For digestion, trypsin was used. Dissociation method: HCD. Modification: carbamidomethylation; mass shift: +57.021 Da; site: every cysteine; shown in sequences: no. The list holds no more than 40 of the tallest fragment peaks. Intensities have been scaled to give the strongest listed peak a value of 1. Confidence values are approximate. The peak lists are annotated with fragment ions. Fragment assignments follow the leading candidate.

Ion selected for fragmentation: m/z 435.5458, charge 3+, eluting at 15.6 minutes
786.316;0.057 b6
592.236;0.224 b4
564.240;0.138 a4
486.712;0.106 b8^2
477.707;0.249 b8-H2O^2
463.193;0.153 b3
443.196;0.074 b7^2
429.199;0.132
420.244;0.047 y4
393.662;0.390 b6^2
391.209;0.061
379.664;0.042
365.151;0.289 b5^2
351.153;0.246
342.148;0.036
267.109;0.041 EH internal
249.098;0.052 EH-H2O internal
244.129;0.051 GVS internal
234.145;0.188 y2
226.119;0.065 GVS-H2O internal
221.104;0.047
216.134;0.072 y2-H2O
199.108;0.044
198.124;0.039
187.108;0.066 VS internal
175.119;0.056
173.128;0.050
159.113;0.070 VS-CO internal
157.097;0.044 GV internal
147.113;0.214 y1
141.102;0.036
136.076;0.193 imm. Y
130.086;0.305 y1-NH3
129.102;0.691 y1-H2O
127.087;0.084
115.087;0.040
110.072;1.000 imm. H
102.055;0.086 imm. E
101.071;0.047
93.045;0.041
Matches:
1. (+27.99)-YRDEHGVSVSK | highly likely
Calculated mass: 1303.6157 Da
Mass error: -0.1 ppm
Explained intensity: 83%
Cleavages seen: 8 of 10